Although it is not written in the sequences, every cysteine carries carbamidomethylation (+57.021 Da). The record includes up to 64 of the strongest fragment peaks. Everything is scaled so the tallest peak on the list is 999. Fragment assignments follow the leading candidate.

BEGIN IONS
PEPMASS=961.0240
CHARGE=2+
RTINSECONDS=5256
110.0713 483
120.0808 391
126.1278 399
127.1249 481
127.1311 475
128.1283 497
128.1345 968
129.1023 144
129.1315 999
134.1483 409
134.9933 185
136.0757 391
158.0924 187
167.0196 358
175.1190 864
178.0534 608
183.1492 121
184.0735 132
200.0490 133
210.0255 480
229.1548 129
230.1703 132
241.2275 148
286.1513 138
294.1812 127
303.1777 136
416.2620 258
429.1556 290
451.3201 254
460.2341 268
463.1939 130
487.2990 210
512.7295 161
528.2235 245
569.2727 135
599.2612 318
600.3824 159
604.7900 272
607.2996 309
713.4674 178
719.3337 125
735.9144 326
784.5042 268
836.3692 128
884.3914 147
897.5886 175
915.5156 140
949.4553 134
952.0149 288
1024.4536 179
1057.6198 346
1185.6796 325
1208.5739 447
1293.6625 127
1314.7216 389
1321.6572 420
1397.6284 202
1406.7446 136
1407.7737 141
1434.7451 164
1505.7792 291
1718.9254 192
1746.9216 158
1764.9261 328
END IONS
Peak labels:
175.1190	y1 +R
303.1777	y3 +GA
416.2620	y4 +L
487.2990	y5 +A
600.3824	y6 +L
713.4674	y7 +L
784.5042	y8 +A
897.5886	y9 +L
1057.6198	y10 +C
1185.6796	y11 +Q
1314.7216	y12 +E
735.9144	y13^2 +R
1024.4536	b8
512.7295	b8^2
569.2727	b9^2 +L
1208.5739	b10 +A
604.7900	b10^2
1321.6572	b11 +L
1434.7451	b12 +L
1505.7792	b13 +A
1746.9216	b16 +LGA
158.0924	y1-17
286.1513	y3-17
719.3337	b6-17
294.1812	a3
1293.6625	a11
1406.7446	a12
1718.9254	a16
952.0149	precursor-18^2
Best match: (-17.03)-QPLEREQCLALLALGAR
Reliability: secure
Modified residues: cyclisation to pyroglutamate on the N-terminus; Elemental formula: C83H141N25O25S; Share of listed intensity explained: 39%; Backbone bonds with an ion: 12 of 16; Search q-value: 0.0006; Organism: Mus musculus; Neutral mass: 1920.033 Da; Order not fixed by the main ion series: Q1-E4, G15-A16

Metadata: Species in the dataset: Acyrthosiphon pisum and Mus musculus. Experimental condition: material: tissue membrane protein fraction (pooled TMT mix of six tissues); tmt channels: kidney, heart, brain, liver, brown adipose tissue, white adipose tissue (2 replicates each), tissue mixture; extract: SDC-ACE enriched de-palmitoylated peptides; method: TMTpro labelling, high pH RP fractionation, Orbitrap Exploris 480, HCD; fraction: high pH fraction 01. The protease used was trypsin. Fragmentation was done with HCD.